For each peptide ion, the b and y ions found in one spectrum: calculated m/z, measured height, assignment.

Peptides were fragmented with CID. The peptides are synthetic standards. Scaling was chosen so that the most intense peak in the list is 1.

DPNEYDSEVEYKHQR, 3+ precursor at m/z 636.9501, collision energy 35
> 213.087(0.03) = b2
> 220.622(0.02) = y3^2
> 284.669(0.01) = y4^2
> 303.178(0.02) = y2
> 327.130(0.03) = b3
> 366.201(0.04) = y5^2
> 430.722(0.02) = y6^2
> 440.236(0.10) = y3
> 456.173(0.15) = b4
> 480.257(0.07) = y7^2
> 544.778(0.03) = y8^2
> 568.331(0.03) = y4
> 588.294(0.11) = y9^2
> 619.236(0.16) = b5
> 645.807(0.12) = y10^2
> 727.339(1.00) = y11^2
> 731.395(0.04) = y5
> 734.263(0.02) = b6
> 735.307(0.01) = b12^2
> 791.860(0.46) = y12^2
> 821.295(0.01) = b7
> 848.882(0.47) = y13^2
> 860.437(0.02) = y6
> 867.866(0.01) = b14^2
> 897.408(0.01) = y14^2
> 950.337(0.01) = b8
> 959.506(0.01) = y7
> 1049.406(0.01) = b9
> 1088.548(0.01) = y8
> 1175.580(0.01) = y9
> 1178.448(0.01) = b10
> 1290.607(0.01) = y10
> 1341.512(0.01) = b11
> 1453.671(0.01) = y11
> 1469.607(0.01) = b12

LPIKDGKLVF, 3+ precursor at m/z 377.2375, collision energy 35
> 166.086(0.06) = y1
> 211.144(0.04) = b2
> 226.665(0.01) = b4^2
> 253.670(0.01) = y4^2
> 265.155(0.01) = y2
> 282.181(0.01) = y5^2
> 284.179(0.01) = b5^2
> 312.689(0.01) = b6^2
> 324.228(0.01) = b3
> 339.695(0.23) = y6^2
> 403.742(0.01) = y7^2
> 433.279(0.01) = b8^2
> 452.323(0.01) = b4
> 460.284(0.13) = y8^2
> 482.813(0.17) = b9^2
> 506.334(0.01) = y4
> 508.811(1.00) = y9^2
> 563.355(0.01) = y5
> 567.350(0.01) = b5
> 624.372(0.01) = b6
> 678.382(0.01) = y6
> 752.466(0.01) = b7
> 806.477(0.01) = y7
> 865.551(0.01) = b8
> 919.561(0.01) = y8

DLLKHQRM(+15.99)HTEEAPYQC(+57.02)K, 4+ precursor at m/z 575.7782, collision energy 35
> 203.124(0.01) = b5^3
> 218.105(0.01) = y3^2
> 229.118(0.03) = b2
> 299.636(0.01) = y4^2
> 304.182(0.01) = b5^2
> 307.143(0.04) = y2
> 342.202(0.01) = b3
> 368.211(0.01) = b6^2
> 383.681(0.08) = y6^2
> 392.542(0.01) = b9^3
> 421.521(0.01) = y10^3
> 426.224(0.03) = b10^3
> 435.202(0.06) = y3
> 446.262(0.01) = b7^2
> 448.203(0.05) = y7^2
> 512.253(0.22) = b12^3
> 512.724(0.33) = y8^2
> 519.779(0.01) = b8^2
> 522.566(0.02) = y12^3
> 563.248(0.06) = y9^2
> 568.283(0.01) = b14^3
> 588.309(0.12) = b9^2
> 598.265(0.21) = y4
> 607.356(0.01) = b5
> 622.637(0.02) = b15^3
> 631.777(0.01) = y10^2
> 638.833(0.05) = b10^2
> 653.637(0.09) = y15^3
> 665.323(0.03) = b16^3
> 695.318(0.84) = y5
> 703.354(0.10) = b11^2
> 705.295(0.03) = y11^2
> 718.667(0.03) = b17^3
> 729.026(0.01) = y17^3
> 735.415(0.03) = b6
> 766.355(0.09) = y6
> 767.875(0.21) = b12^2
> 783.345(0.01) = y12^2
> 803.394(1.00) = b13^2
> 847.375(0.01) = y13^2
> 851.920(0.01) = b14^2
> 891.516(0.01) = b7
> 895.398(0.10) = y7
> 915.904(0.01) = y14^2
> 933.452(0.03) = b15^2
> 979.952(0.01) = y15^2
> 997.481(0.02) = b16^2
> 1024.440(0.02) = y8
> 1036.494(0.01) = y16^2
> 1038.551(0.01) = b8
> 1125.488(0.01) = y9
> 1175.610(0.01) = b9
> 1262.547(0.01) = y10
> 1276.658(0.01) = b10

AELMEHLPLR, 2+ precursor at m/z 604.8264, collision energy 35
> 175.119(0.04) = y1
> 201.087(0.08) = b2
> 288.203(0.01) = y2
> 314.171(0.16) = b3
> 318.203(0.05) = y5^2
> 356.160(0.01) = b6^2
> 382.724(0.06) = y6^2
> 385.256(0.71) = y3
> 412.702(0.01) = b7^2
> 445.212(0.04) = b4
> 448.245(0.17) = y7^2
> 461.229(0.02) = b8^2
> 498.340(0.44) = y4
> 504.787(1.00) = y8^2
> 569.308(0.08) = y9^2
> 574.254(0.06) = b5
> 635.399(0.54) = y5
> 711.313(0.24) = b6
> 764.441(0.44) = y6
> 824.397(0.58) = b7
> 895.482(0.30) = y7
> 921.450(0.01) = b8
> 1008.566(0.13) = y8
> 1034.534(0.08) = b9
> 1137.609(0.01) = y9

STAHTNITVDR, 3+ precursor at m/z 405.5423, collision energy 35
> 175.119(0.03) = y1
> 189.087(0.09) = b2
> 195.111(0.04) = y3^2
> 199.095(0.01) = b4^2
> 245.635(0.23) = y4^2
> 249.619(0.01) = b5^2
> 260.124(0.01) = b3
> 290.146(0.17) = y2
> 302.177(0.06) = y5^2
> 306.640(0.04) = b6^2
> 359.198(0.01) = y6^2
> 363.182(0.38) = b7^2
> 389.214(0.75) = y3
> 397.183(0.04) = b4
> 409.722(0.01) = y7^2
> 413.706(0.18) = b8^2
> 463.241(0.03) = b9^2
> 490.262(1.00) = y4
> 498.231(0.01) = b5
> 513.770(0.78) = y9^2
> 520.754(0.01) = b10^2
> 564.294(0.06) = y10^2
> 603.346(0.04) = y5
> 612.274(0.15) = b6
> 717.389(0.01) = y6
> 725.358(0.16) = b7
> 818.437(0.01) = y7
> 826.405(0.01) = b8

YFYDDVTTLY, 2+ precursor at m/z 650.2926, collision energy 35
> 182.081(0.01) = y1
> 295.165(0.19) = y2
> 311.139(0.04) = b2
> 396.213(0.05) = y3
> 474.202(0.04) = b3
> 497.261(0.86) = y4
> 589.229(0.05) = b4
> 596.329(0.12) = y5
> 704.256(0.08) = b5
> 711.356(0.03) = y6
> 803.325(1.00) = b6
> 826.383(0.01) = y7
> 904.372(0.10) = b7
> 989.446(0.08) = y8
> 1005.420(0.27) = b8
> 1118.504(0.54) = b9

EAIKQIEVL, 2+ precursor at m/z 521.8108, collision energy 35
> 201.087(0.03) = b2
> 221.637(0.01) = b4^2
> 231.170(0.25) = y2
> 314.171(0.03) = b3
> 342.208(0.06) = b6^2
> 360.213(0.11) = y3
> 365.229(0.01) = y6^2
> 406.729(0.14) = b7^2
> 421.771(0.01) = y7^2
> 442.266(0.11) = b4
> 456.263(1.00) = b8^2
> 473.297(0.03) = y4
> 570.325(0.02) = b5
> 601.356(0.03) = y5
> 683.409(0.12) = b6
> 729.451(0.12) = y6
> 812.451(0.49) = b7
> 842.535(0.04) = y7
> 911.520(0.24) = b8

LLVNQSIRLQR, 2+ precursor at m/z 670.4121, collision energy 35
> 227.175(0.24) = b2
> 303.178(0.10) = y2
> 326.244(0.08) = b3
> 343.227(0.04) = y5^2
> 416.262(0.36) = y3
> 440.287(0.11) = b4
> 450.772(0.08) = y7^2
> 462.785(0.06) = b8^2
> 507.794(0.18) = y8^2
> 519.327(0.04) = b9^2
> 557.328(0.35) = y9^2
> 568.345(0.15) = b5
> 572.363(0.10) = y4
> 583.356(0.11) = b10^2
> 613.870(0.43) = y10^2
> 655.377(0.40) = b6
> 685.447(0.06) = y5
> 768.461(0.03) = b7
> 772.479(0.10) = y6
> 900.537(0.08) = y7
> 924.562(0.28) = b8
> 1014.580(0.06) = y8
> 1037.647(0.21) = b9
> 1113.649(0.07) = y9
> 1165.705(1.00) = b10
> 1226.733(0.01) = y10

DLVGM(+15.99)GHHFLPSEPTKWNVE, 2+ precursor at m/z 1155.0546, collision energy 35
> 328.187(0.01) = b3
> 361.172(0.01) = y3
> 385.208(0.01) = b4
> 532.244(0.01) = b5
> 547.251(0.01) = y4
> 562.271(0.01) = b10^2
> 589.265(0.01) = b6
> 593.791(0.01) = y10^2
> 650.333(0.01) = y11^2
> 654.314(0.01) = b12^2
> 675.346(0.02) = y5
> 726.324(0.07) = b7
> 767.361(0.01) = b14^2
> 776.394(0.01) = y6
> 792.396(0.01) = y13^2
> 860.926(0.01) = y14^2
> 863.383(0.03) = b8
> 873.446(0.10) = y7
> 881.933(0.01) = b16^2
> 889.436(0.01) = y15^2
> 962.954(0.01) = y16^2
> 974.972(0.05) = b17^2
> 991.465(0.07) = y17^2
> 1002.489(0.01) = y8
> 1010.451(0.06) = b9
> 1031.994(0.05) = b18^2
> 1081.528(0.24) = b19^2
> 1089.521(0.03) = y9
> 1097.541(0.27) = y19^2
> 1123.535(1.00) = b10
> 1186.574(0.19) = y10
> 1220.588(0.01) = b11
> 1299.658(0.04) = y11
> 1307.620(0.01) = b12
> 1436.663(0.09) = b13
> 1446.726(0.02) = y12
> 1533.715(0.01) = b14
> 1583.785(0.03) = y13
> 1634.763(0.01) = b15
> 1720.844(0.01) = y14
> 1762.858(0.01) = b16
> 1777.866(0.01) = y15
> 1924.901(0.01) = y16
> 1981.922(0.01) = y17

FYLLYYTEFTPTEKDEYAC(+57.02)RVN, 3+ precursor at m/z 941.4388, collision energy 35
> 310.153(0.03) = y5^2
> 311.139(0.06) = b2
> 388.230(0.01) = y3
> 391.684(0.01) = y6^2
> 424.223(0.14) = b3
> 456.206(0.04) = y7^2
> 537.307(0.08) = b4
> 548.261(0.04) = y4
> 619.298(0.09) = y5
> 642.288(0.04) = y10^2
> 692.812(0.03) = y11^2
> 700.370(0.11) = b5
> 741.338(0.31) = y12^2
> 782.361(0.17) = y6
> 791.862(0.29) = y13^2
> 863.434(0.17) = b6
> 865.396(0.38) = y14^2
> 911.404(0.17) = y7
> 929.917(0.07) = y15^2
> 956.456(0.03) = b15^2
> 964.482(0.08) = b7
> 980.441(1.00) = y16^2
> 1020.977(0.05) = b16^2
> 1026.431(0.04) = y8
> 1061.973(0.60) = y17^2
> 1093.524(0.14) = b8
> 1102.509(0.07) = b17^2
> 1138.028(0.06) = b18^2
> 1143.505(0.95) = y18^2
> 1154.526(0.03) = y9
> 1200.047(0.42) = y19^2
> 1218.043(0.03) = b19^2
> 1240.593(0.06) = b9
> 1256.589(0.45) = y20^2
> 1283.568(0.03) = y10
> 1296.094(0.05) = b20^2
> 1341.640(0.08) = b10
> 1345.628(0.08) = b21^2
> 1384.616(0.01) = y11
> 1438.693(0.02) = b11
> 1481.669(0.05) = y12
> 1539.741(0.02) = b12
> 1582.717(0.05) = y13
> 1668.783(0.01) = b13